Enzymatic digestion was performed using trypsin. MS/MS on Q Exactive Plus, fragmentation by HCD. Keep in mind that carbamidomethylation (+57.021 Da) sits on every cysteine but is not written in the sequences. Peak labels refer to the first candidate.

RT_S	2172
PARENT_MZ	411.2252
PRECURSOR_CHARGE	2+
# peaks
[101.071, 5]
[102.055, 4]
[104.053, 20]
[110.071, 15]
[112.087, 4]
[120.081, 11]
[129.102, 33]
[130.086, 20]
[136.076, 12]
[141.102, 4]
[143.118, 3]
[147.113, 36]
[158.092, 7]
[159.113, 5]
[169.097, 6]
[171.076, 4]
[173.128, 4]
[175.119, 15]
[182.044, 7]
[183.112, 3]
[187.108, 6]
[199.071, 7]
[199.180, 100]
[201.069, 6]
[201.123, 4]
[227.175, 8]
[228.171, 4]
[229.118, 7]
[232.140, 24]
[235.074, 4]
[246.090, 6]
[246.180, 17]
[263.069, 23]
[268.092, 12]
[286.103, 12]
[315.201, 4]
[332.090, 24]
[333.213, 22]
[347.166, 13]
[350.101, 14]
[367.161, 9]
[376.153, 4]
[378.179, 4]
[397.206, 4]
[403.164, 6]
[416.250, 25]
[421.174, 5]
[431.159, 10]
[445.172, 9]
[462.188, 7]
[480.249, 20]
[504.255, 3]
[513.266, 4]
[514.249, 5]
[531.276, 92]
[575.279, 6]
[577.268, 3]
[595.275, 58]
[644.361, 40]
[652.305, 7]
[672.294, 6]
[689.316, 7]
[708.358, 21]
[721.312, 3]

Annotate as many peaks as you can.
147.113: y1 +K, 246.180: y2 +V, 333.213: y3 +S, 480.249: y4 +M[Oxidation], 595.275: y5 +D, 708.358: y6 +I, 227.175: b2 +LI, 129.102: y1-H2O, 130.086: y1-NH3, 228.171: y2-H2O, 315.201: y3-H2O, 416.250: y4-CH4SO, 531.276: y5-CH4SO, 577.268: y5-H2O, 644.361: y6-CH4SO, 199.180: a2, 332.090: DM[Oxidation]S-H2O internal, 350.101: DM[Oxidation]S internal, 376.153: IDM[Oxidation] internal, 104.053: immonium M

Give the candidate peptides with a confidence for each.
LIDM[Oxidation]SVK
Confidence: very high, 99%
Alternatives: n/a

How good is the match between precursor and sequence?
Calc. m/z 411.2255, error -0.7 ppm.

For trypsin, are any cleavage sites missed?
None.

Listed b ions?
b2.

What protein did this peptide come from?
ATP synthase subunit delta, chloroplastic (ATPD, Q9SSS9), residues 209 to 215.